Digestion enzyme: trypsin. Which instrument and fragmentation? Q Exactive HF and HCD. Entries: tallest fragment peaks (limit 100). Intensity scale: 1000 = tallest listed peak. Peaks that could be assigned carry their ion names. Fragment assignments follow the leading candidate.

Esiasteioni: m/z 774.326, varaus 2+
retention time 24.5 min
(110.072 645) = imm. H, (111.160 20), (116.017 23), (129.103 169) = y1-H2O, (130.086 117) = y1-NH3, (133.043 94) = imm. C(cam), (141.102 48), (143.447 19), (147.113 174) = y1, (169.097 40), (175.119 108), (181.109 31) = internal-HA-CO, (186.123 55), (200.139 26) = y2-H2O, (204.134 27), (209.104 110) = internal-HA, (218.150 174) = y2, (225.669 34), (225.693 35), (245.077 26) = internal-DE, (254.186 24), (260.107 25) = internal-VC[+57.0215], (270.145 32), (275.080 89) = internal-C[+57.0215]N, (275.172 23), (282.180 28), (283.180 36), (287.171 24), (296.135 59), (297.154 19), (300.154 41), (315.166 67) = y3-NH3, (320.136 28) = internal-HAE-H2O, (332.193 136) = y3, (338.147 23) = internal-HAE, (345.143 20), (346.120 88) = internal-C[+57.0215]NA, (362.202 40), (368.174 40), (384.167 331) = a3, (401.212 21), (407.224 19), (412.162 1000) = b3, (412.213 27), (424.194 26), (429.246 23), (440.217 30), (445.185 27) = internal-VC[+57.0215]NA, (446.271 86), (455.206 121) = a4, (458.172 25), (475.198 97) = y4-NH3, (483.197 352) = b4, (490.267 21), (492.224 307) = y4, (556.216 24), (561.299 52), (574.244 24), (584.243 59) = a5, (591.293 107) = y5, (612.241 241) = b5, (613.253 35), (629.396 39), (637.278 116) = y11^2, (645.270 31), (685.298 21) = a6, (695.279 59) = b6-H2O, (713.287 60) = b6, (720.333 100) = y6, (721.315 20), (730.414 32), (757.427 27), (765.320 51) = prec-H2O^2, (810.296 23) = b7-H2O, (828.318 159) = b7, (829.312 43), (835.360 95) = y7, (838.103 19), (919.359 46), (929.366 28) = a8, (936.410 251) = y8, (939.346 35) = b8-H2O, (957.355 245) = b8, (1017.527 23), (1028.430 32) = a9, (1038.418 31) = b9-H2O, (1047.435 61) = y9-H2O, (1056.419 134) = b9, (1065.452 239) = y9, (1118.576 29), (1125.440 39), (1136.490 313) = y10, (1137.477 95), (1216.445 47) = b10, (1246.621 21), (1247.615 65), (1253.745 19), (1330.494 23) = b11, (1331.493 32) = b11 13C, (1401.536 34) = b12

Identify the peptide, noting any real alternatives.
  [-17.0265]-QYHAETDEVC[+57.0215]NAK: confident

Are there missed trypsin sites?
Zero missed sites.